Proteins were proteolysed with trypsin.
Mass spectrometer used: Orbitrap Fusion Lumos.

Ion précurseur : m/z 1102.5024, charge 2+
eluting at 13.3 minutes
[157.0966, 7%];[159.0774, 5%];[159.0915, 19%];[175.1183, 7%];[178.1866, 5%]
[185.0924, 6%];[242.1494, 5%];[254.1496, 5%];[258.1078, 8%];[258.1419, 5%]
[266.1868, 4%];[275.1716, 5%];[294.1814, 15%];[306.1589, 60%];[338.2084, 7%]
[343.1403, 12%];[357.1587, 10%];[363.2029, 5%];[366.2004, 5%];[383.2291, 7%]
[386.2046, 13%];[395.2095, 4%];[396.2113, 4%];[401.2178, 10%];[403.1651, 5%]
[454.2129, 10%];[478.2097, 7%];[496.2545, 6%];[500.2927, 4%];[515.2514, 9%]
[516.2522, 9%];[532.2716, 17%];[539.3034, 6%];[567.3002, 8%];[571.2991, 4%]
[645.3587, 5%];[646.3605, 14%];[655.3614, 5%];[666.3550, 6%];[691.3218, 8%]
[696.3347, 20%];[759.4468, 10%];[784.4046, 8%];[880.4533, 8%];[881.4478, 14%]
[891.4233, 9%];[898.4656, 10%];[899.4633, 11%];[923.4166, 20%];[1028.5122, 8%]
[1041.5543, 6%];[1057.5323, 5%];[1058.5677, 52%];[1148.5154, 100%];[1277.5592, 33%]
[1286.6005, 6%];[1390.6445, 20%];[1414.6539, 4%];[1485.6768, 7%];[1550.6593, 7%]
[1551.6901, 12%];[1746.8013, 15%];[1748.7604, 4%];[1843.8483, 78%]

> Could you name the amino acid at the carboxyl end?
Arginine (R)

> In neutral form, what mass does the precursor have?
2202.990 Da, the result of (m/z minus 1.00728) times 2.

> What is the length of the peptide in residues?
Length: 19 residues.

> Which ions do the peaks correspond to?
157.0966 is internal-VG | 159.0915 is imm W | 175.1183 is y(1) | 185.0924 is internal-SP | 294.1814 is internal-PPV | 306.1589 is y(2) | 343.1403 is b(3)-H2O | 357.1587 is internal-PVC(+57.02) | 403.1651 is internal-C(+57.02)LE | 454.2129 is internal-PPVC(+57.02) | 478.2097 is y(4) | 691.3218 is y(6) | 696.3347 is internal-PPVC(+57.02)LE | 891.4233 is y(8) | 1148.5154 is y(10) | 1277.5592 is y(11) | 1390.6445 is y(12) | 1550.6593 is y(13) | 1746.8013 is y(15) | 1843.8483 is y(16)

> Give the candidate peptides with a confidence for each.
#1 WSSPPVC(+57.02)LEPC(+57.02)TVNVGDMR: 99%

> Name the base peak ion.
The peak at m/z 1148.5154 is the ion y(10), which here means the last 10 residues (PCTVNVGDMR), charge 1+.

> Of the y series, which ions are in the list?
y1, y2, y4, y6, y8, y10, y11, y12, y13, y15 and y16.

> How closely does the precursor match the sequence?
A theoretical m/z of 1102.5003 puts the error at +1.9 ppm.

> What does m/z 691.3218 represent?
The peak at m/z 691.3218 belongs to y(6), i.e. the last 6 residues (NVGDMR), charge 1+.